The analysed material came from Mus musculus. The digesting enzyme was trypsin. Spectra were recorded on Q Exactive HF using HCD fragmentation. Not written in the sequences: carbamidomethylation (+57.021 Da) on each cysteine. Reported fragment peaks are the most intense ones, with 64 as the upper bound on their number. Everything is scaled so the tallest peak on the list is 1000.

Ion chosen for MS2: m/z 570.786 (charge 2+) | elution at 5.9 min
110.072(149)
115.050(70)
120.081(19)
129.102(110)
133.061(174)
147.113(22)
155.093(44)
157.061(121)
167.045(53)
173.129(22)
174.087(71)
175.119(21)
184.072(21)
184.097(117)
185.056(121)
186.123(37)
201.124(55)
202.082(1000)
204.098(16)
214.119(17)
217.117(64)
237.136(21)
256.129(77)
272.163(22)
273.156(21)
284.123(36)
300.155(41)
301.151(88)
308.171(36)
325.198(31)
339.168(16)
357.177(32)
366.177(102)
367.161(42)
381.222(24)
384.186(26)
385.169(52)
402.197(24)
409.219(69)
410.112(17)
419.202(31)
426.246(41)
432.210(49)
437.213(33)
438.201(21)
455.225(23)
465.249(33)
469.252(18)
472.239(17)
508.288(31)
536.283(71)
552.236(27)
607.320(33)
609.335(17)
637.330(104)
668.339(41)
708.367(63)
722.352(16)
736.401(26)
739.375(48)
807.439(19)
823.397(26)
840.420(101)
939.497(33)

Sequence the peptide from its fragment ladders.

From precursor m/z 570.786 and charge 2+, the neutral mass comes to 1139.557 Da.

Starting from water plus a proton (19.018), the y series reads from the C-terminus:
y1 133.061: +114.043 = N
y2 204.098: +71.037 = A
y? 432.210: +228.112 = perhaps D + L/I, or E + V, or M + P (order unknown)
y? 668.339: +236.129 = perhaps H + V (order unknown)
y? 739.375: +71.036 = A
y? 840.420: +101.045 = T
y? 939.497: +99.077 = V
Step from the final y ion to the whole peptide (MH+): 201.07 = perhaps N + S (order unknown)

b series | from N-terminus | start H+ (1.007):
b2 202.082: +201.075 = perhaps N + S (order unknown)
b3 301.151: +99.069 = V
b4 402.197: +101.046 = T

Reading, N- to C-terminus: <201.075>VTA<236.129><228.112>AN (unresolved stretches are given as masses).

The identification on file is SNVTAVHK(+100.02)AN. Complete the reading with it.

201.075 = SN (calculated 201.075)
236.129 = VH (calculated 236.127)
228.112 = K(+100.02) (calculated 228.111)
Whole peptide: calculated 1139.557 Da, measured 1139.557.

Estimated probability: 90%
Assignments:
133.061	y1
204.098	y2
432.210	y3
668.339	y5
739.375	y6
840.420	y7
939.497	y8
202.082	b2
301.151	b3
402.197	b4
115.050	y1-H2O
552.236	y4-NH3
722.352	y6-NH3
823.397	y7-NH3
184.072	b2-H2O
185.056	b2-NH3
284.123	b3-NH3
384.186	b4-H2O
385.169	b4-NH3
455.225	b5-H2O
174.087	a2
273.156	a3
173.129	VT-CO internal
186.123	NV-CO internal
201.124	VT internal
214.119	NV internal
237.136	VH internal
272.163	VTA internal
300.155	K(+100.02)A internal
308.171	AVH internal
366.177	HK(+100.02) internal
409.219	TAVH internal
437.213	HK(+100.02)A internal
465.249	VHK(+100.02) internal
536.283	AVHK(+100.02) internal
110.072	immonium H